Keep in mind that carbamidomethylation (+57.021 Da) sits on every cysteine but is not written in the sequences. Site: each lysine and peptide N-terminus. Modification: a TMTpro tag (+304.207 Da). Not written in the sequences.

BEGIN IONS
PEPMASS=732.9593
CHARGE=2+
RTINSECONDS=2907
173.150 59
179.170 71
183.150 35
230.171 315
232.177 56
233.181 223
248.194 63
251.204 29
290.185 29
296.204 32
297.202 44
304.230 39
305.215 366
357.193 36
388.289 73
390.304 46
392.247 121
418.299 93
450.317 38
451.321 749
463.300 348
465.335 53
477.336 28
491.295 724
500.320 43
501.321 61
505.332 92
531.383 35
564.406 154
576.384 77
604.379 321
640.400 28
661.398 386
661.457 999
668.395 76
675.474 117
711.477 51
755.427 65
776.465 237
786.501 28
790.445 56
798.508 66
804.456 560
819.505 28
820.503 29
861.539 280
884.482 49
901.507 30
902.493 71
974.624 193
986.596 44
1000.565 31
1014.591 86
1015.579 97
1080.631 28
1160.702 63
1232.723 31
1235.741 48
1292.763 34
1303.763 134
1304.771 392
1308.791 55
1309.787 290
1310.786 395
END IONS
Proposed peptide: WLGE[Methyl]PIK
Confidence: 0.90
Next best: none close
Modified residues: methylation on E4; Elemental formula: C58[13C]14H115N11[15N]4O16; Theoretical neutral mass: 1463.8997 Da; Error: +2.9 ppm; Bonds covered: 6 of 6; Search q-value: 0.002
Assignments: 661.457 y(3), 451.321 y(1), 491.295 b(1), 804.456 b(4), 661.398 b(3), 305.215 tag ion, 463.300 a(1), 604.379 b(2), 861.539 y(5), 776.465 a(4), 974.624 y(6), 564.406 y(2), 1014.591 b(6), 576.384 a(2), 986.596 a(6), 901.507 b(5), 786.501 y(4)-H2O

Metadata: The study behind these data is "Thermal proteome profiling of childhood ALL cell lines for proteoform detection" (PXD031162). Species sampled: Homo sapiens. Protein cleavage by trypsin. Peptides were fragmented with HCD and the spectra were recorded on Q Exactive HF.